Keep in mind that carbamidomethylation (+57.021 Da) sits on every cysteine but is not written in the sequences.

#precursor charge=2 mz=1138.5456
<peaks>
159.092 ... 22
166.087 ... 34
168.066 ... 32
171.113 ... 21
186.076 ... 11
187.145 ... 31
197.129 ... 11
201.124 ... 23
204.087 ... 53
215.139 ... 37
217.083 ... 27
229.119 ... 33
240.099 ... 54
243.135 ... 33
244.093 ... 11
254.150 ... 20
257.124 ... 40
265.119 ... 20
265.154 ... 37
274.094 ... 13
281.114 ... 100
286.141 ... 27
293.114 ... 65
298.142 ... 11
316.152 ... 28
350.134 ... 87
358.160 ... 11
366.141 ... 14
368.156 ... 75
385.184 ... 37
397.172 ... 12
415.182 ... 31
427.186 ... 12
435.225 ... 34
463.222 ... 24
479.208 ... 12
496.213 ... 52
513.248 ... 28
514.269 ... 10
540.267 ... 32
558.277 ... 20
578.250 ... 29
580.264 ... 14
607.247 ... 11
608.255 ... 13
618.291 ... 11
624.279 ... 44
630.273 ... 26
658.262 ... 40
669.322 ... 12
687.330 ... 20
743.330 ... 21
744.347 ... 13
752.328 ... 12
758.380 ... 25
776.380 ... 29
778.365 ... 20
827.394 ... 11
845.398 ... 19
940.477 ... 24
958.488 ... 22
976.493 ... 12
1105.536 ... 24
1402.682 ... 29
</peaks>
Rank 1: TLSSSTQASIEIDSLYEGIDF
Match confidence: probable
Modifications: none | Formula: C99H154N22O39 | Theoretical neutral mass: 2275.0744 Da | Bonds covered: 8 of 20 | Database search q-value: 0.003 | Protein match: Heat shock cognate 71 kDa protein (Hspa8, P63017) | Location: 273-293 | Specificity: one end was not made by the enzyme | Residues the ladder does not order: T1-L2, S3-A8, S9-I10, I12-L15, E17-I19
Explained peaks: 166.087 y1 | 187.145 a2 | 197.129 b2-H2O | 215.139 b2 | 281.114 y2 | 286.141 GID internal | 298.142 IDS-H2O internal | 316.152 IDS internal | 350.134 YEG internal | 358.160 EID internal | 415.182 EGID internal | 463.222 LYEG internal | 580.264 y5 | 687.330 b7-H2O | 743.330 y6 | 776.380 b8 | 845.398 b9-H2O | 958.488 b10-H2O | 976.493 b10 | 1105.536 b11 | 1402.682 b14-H2O

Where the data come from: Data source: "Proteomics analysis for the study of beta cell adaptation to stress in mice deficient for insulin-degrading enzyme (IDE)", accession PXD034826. The biological material was derived from Mus musculus. Recorded for this sample: strain: NOD; material: pancreatic islets. The enzyme used for digestion was trypsin. Tandem mass spectra were obtained on timsTOF. Where isotope peaks gave a fragment's charge, it was converted to its singly charged m/z.